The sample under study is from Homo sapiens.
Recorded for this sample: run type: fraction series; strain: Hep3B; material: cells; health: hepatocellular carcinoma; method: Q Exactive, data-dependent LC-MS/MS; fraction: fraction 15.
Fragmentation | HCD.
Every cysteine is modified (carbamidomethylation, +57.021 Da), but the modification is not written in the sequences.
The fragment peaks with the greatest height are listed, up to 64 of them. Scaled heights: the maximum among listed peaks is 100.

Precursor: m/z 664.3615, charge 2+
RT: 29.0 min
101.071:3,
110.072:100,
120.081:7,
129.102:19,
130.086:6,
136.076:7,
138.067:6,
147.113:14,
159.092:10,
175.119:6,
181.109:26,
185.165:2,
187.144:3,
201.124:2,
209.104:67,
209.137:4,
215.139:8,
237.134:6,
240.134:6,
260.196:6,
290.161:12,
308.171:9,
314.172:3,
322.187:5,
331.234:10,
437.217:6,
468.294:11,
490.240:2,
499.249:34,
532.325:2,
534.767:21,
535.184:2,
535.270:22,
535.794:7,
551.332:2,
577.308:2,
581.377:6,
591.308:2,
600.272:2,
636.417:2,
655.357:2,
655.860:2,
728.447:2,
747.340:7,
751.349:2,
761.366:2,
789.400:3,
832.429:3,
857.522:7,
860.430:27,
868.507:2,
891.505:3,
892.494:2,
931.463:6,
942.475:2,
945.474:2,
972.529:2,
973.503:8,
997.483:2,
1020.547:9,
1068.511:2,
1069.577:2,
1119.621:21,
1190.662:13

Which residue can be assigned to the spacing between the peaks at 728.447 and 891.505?
The gap amounts to 163.058; the matching residue is tyrosine (Y) at residue mass 163.063.

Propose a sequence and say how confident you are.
{"HAVEYFLHAIK": "99%"}

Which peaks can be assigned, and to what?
{"y(1)": 147.113, "y(2)": 260.196, "y(3)": 331.234, "y(4)": 468.294, "y(5)": 581.377, "y(6)": 728.447, "y(7)": 891.505, "y(8)": 1020.547, "y(9)": 1119.621, "y(10)": 1190.662, "b(2)": 209.104, "b(3)": 308.171, "b(4)": 437.217, "b(5)": 600.272, "b(6)": 747.340, "b(7)": 860.430, "b(8)": 997.483, "b(8)^2": 499.249, "b(9)": 1068.511, "b(9)^2": 534.767, "b(10)^2": 591.308, "y(1)-H2O": 129.102, "y(1)-NH3": 130.086, "b(3)-H2O": 290.161, "b(8)-H2O^2": 490.240, "a(2)": 181.109, "a(7)": 832.429, "precursor-H2O^2": 655.357, "precursor-NH3^2": 655.860, "int. LHA": 322.187, "immonium H": 110.072, "immonium F": 120.081, "immonium Y": 136.076, "b(9)^2+i": 535.270}

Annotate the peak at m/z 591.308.
m/z: 591.308 | Ion: b(10)^2 | Description: the first 10 residues (HAVEYFLHAI), charge 2+

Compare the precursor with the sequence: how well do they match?
The calculated m/z equals 664.3615; accordingly, the error equals 0.0 ppm.